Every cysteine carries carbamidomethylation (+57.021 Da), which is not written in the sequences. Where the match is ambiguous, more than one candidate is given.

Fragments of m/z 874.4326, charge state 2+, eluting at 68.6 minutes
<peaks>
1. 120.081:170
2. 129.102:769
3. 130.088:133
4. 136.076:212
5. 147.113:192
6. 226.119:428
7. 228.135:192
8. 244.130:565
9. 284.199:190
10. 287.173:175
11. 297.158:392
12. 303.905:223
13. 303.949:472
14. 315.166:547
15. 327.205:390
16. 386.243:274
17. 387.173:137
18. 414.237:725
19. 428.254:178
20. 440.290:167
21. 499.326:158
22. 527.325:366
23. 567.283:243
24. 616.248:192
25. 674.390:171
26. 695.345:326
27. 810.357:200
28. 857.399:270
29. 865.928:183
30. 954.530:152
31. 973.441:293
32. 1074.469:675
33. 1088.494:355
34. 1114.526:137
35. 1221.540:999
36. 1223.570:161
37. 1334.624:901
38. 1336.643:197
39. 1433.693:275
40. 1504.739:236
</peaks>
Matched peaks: 147.113: y1 | 567.283: y4 | 695.345: y5 | 810.357: y6 | 973.441: y7 | 1074.469: y8 | 1221.540: y9 | 1334.624: y10 | 1433.693: y11 | 1504.739: y12 | 244.130: b2 | 315.166: b3 | 414.237: b4 | 527.325: b5 | 674.390: b6 | 129.102: y1-18 | 130.088: y1-17 | 226.119: b2-18 | 297.158: b3-18 | 287.173: a3 | 386.243: a4 | 499.326: a5 | 865.928: parent-17^2+ | 284.199: internal AVL | 120.081: imm F | 136.076: imm Y
Call: DKAVLFTYDQYQEK 99%
PTMs: none | Precursor error: +2.4 ppm | Backbone bonds with an ion: 10 of 13 | Residues whose order the peaks leave open: D1-K2, Y11-E13

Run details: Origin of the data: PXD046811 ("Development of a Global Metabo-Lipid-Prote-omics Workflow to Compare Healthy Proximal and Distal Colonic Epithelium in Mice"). The sample analysed here came from Mus musculus. The sample: genotype: wild type; health: healthy. Cleaved with trypsin. Which instrument and fragmentation? Q Exactive HF-X and HCD.